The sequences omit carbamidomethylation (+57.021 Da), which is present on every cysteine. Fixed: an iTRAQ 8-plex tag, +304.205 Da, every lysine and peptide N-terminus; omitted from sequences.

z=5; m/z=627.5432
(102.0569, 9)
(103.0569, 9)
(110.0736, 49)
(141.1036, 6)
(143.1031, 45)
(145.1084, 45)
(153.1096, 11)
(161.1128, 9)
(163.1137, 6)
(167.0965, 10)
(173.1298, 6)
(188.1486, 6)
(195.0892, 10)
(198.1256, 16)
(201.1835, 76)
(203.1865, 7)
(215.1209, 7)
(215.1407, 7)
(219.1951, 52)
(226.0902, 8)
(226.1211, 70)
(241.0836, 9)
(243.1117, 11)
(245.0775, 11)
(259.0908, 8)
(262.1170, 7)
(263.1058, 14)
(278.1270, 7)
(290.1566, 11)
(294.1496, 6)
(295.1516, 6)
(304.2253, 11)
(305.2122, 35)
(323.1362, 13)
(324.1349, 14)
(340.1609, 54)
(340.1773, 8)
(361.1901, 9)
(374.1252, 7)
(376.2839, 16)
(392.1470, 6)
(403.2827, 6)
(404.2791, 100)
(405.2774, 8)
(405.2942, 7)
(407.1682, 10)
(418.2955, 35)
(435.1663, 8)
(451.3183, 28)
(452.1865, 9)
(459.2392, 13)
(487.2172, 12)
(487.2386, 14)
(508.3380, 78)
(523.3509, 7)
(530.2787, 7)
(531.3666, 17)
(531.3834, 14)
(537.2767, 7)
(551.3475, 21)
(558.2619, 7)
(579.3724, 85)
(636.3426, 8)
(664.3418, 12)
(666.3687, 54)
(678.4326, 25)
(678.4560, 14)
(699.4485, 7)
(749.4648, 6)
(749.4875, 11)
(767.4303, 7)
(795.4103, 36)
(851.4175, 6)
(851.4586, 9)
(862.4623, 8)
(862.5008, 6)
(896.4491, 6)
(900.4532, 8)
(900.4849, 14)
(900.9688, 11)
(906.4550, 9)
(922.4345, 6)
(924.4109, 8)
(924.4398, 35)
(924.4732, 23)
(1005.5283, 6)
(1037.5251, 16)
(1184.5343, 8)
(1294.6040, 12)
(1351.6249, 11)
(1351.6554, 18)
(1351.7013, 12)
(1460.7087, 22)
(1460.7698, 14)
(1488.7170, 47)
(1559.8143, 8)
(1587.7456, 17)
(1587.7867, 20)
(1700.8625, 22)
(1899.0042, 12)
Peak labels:
- 110.0736: H immonium
- 305.2122: whole tag
- 340.1609: internal PQN
- 376.2839: a1
- 404.2791: b1
- 451.3183: y1
- 452.1865: internal QEGH
- 508.3380: y2
- 523.3509: a2
- 551.3475: b2
- 558.2619: internal PQNFA
- 579.3724: y3
- 666.3687: b3
- 678.4560: y4
- 749.4875: y5
- 795.4103: b4
- 900.4849: b13++
- 906.4550: b5-H2O
- 924.4732: b5
- 1037.5251: b6
- 1351.6554: b9
- 1488.7170: b10
- 1587.7867: b11
- 1700.8625: b12
- 1899.0042: b14
Sequence: VFDEELQEGHVLVVPQNFAVAGK
Certainty: 99%
Other possibilities: nothing close
PTMs: only the fixed ones | Elemental formula: C129[13C]14H225N35[15N]2O41 | Calculated mass: 3132.7069 Da | Explained intensity: 44% | Neutral mass: 3132.680 Da | Stretches of unproven order: Q7-G9, P15-F18

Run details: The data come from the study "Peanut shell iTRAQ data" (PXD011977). Source organism: Arachis hypogaea. Sample conditions: run type: fraction series; material: shell; extract: high-pH reversed-phase peptide fraction; itraq channels: mixed treatment conditions. For digestion, trypsin was used. The peptides were measured on TripleTOF 5600.